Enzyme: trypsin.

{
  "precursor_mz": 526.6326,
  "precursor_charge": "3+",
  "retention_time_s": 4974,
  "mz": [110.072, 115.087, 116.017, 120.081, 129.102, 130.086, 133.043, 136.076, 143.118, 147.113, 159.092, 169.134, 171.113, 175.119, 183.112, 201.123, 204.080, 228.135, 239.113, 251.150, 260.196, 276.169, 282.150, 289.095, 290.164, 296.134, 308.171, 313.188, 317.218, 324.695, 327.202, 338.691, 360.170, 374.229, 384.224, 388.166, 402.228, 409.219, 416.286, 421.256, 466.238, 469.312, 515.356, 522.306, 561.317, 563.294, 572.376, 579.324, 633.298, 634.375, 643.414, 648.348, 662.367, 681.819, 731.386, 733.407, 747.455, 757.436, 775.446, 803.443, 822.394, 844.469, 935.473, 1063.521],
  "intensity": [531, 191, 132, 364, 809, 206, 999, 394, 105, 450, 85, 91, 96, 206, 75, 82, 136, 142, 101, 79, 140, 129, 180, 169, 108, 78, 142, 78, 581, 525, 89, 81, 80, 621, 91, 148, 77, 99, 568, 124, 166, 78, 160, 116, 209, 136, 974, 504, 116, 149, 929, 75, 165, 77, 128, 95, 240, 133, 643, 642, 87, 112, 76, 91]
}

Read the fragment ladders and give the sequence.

The uncharged mass of the precursor at m/z 526.6326 (3+) is 1576.876 Da.

The y ladder begins at 19.018 (water plus a proton) and is read from the C-terminus:
y1 147.113: +128.095 = K
y2 260.196: +113.083 = L/I
y3 317.218: +57.022 = G
y4 416.286: +99.068 = V
y5 515.356: +99.070 = V
y6 572.376: +57.020 = G
y7 643.414: +71.038 = A
y8 803.443: +160.029 = C(+57.02)
Step from the last y ion to MH+: 774.44 = a gap that this step does not resolve

b series, reading in from the N-terminus, initial value a proton (1.007):
b2 171.113: +170.106 = maybe A + V, or G + L/I; order not shown
b4 421.256: +250.143 = maybe H + L/I; order not shown
b5 522.306: +101.050 = T
b6 579.324: +57.018 = G
b8 775.446: +196.122 = maybe P + V; order not shown
b9 935.473: +160.027 = C(+57.02)
b ion 1063.521: +128.048 = maybe Q, or A + G; order not shown

Result: [170.106][250.143]TG[196.122]C(+57.02)AGVVGLK, incomplete where a mass is shown. L is written for L/I.

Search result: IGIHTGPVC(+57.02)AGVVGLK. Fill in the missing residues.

170.106: IG, 170.106 by calculation
250.143: IH, 250.143 by calculation
196.122: PV, 196.121 by calculation
Calculated mass 1576.876 Da; observed 1576.876 Da.

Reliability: confident, 99%
Fragment ions: 110.07: imm. H | 129.10: y1-H2O | 130.09: y1-NH3 | 133.04: imm. C(cam) | 143.12: a2 | 147.11: y1 | 171.11: b2 | 228.14: internal AGV | 239.11: internal HT | 251.15: internal IH | 260.20: y2 | 289.10: internal C(+57.02)AG | 290.16: b6 2+ | 296.13: internal HTG | 308.17: internal GIH | 313.19: internal GVVG | 317.22: y3 | 327.20: internal AGVV | 338.69: b7 2+ | 388.17: internal VC(+57.02)AG | 402.23: y8 2+ | 409.22: internal GIHT | 416.29: y4 | 421.26: b4 | 515.36: y5 | 522.31: b5 | 561.32: b6-H2O | 572.38: y6 | 579.32: b6 | 643.41: y7 | 747.46: a8 | 757.44: b8-H2O | 775.45: b8 | 803.44: y8 | 935.47: b9 | 1063.52: b11